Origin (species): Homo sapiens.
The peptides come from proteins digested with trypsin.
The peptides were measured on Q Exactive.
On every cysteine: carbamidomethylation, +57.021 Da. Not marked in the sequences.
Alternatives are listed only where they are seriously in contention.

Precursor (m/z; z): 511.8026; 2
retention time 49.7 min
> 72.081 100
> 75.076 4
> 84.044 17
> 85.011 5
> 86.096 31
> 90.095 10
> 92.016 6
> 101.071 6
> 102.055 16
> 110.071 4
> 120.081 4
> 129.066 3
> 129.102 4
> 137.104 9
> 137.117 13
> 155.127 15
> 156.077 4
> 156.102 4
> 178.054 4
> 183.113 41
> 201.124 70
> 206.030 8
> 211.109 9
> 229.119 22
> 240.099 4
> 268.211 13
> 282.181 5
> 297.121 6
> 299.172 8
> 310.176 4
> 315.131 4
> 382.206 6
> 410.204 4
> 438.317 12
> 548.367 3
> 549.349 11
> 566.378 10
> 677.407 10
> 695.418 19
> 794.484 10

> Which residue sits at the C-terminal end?
That is lysine (K).

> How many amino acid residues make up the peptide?
9 residues in total.

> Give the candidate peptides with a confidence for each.
EVVEQGLLK(+8) (99%)

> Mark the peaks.
  72.08 V immonium
  84.04 E-H2O immonium
  86.10 L/I immonium
  101.07 Q immonium
  102.06 a1
  137.12 y1-H2O
  155.13 y1
  201.12 a2
  211.11 b2-H2O
  229.12 b2
  268.21 y2
  297.12 internal-EQG-H2O
  299.17 internal-QGL
  310.18 b3-H2O
  315.13 internal-EQG
  438.32 y4
  549.35 y5-NH3
  566.38 y5
  677.41 y6-H2O
  695.42 y6
  794.48 y7

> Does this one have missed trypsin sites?
No site was missed.